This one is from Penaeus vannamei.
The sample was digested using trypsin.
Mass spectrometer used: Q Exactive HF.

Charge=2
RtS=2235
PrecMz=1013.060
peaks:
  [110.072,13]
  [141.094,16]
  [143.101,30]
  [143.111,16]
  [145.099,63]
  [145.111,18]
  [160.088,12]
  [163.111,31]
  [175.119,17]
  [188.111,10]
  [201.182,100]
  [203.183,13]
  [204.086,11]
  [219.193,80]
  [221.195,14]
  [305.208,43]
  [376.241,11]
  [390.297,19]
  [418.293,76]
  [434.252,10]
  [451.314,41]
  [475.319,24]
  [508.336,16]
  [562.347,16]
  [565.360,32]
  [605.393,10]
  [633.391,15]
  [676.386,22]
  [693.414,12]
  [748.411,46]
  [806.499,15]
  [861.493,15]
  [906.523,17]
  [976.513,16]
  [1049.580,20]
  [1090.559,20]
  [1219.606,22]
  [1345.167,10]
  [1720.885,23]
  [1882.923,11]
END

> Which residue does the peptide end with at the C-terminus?
Lysine, symbol K.

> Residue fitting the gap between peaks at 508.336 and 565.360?
A difference of 57.024 is observed; it matches glycine (G), residue mass 57.021.

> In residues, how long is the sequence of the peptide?
Peptide length = 14 residues.

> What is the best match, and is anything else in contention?
[+304.2054]-LGSADLDNEIQGGK[+304.2054]
Confidence: confident, 99%

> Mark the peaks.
{"451.314": "y1", "508.336": "y2", "565.360": "y3", "693.414": "y4", "806.499": "y5", "1049.580": "y7", "418.293": "b1", "475.319": "b2", "562.347": "b3", "633.391": "b4", "748.411": "b5", "861.493": "b6", "976.513": "b7", "1090.559": "b8", "1219.606": "b9", "676.386": "y4-NH3", "390.297": "a1"}

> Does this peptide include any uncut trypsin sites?
Zero missed sites.

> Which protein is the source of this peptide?
Methenyltetrahydrofolate synthase domain-containing protein (C7M84_023786, A0A3R7Q0U0), residues 342 to 355; it is shared, with other genes numbering 1.

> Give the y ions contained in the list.
y1, y2, y3, y4, y5 and y7.